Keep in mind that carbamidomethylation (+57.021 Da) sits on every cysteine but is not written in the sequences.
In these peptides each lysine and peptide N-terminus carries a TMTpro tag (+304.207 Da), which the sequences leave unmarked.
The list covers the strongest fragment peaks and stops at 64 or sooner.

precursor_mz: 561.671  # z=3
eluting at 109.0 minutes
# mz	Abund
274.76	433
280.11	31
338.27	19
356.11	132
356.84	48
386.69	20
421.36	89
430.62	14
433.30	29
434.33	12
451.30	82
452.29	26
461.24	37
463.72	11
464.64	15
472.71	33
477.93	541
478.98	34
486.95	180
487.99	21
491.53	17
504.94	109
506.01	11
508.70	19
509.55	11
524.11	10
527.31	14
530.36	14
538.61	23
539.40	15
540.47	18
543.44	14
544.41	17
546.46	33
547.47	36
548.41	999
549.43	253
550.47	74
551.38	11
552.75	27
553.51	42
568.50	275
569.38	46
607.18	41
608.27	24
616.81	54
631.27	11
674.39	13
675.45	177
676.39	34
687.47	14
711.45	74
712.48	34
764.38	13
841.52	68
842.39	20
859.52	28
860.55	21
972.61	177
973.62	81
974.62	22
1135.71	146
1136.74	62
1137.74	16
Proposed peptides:
#1 QIEPSLYPK	confident, 99%
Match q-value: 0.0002
Species: Homo sapiens
Order not fixed by the main ion series: Q1-I2
Annotation:
ion	m/z
y2++	274.76
y3++	356.11
b4++	386.69
b5-H2O++	421.36
y1	451.30
y1 isotope	452.29
b6-H2O++	477.93
b6++	486.95
y6++	504.94
b2	546.46
y2	548.41
y2 isotope	549.43
b7++	568.50
b3	675.45
b3 isotope	676.39
y3	711.45
y3 isotope	712.48
b5-H2O	841.52
b5-H2O isotope	842.39
b5	859.52
b6	972.61
b6 isotope	973.62
b7	1135.71
b7 isotope	1136.74

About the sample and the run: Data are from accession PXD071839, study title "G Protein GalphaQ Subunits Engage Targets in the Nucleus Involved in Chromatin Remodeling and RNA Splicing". The sample was obtained from Homo sapiens. The peptides result from digestion with trypsin. Fragmentation was carried out by CID, with Orbitrap Fusion as the instrument. Low-resolution MS/MS; allow 0.5 m/z on fragment masses.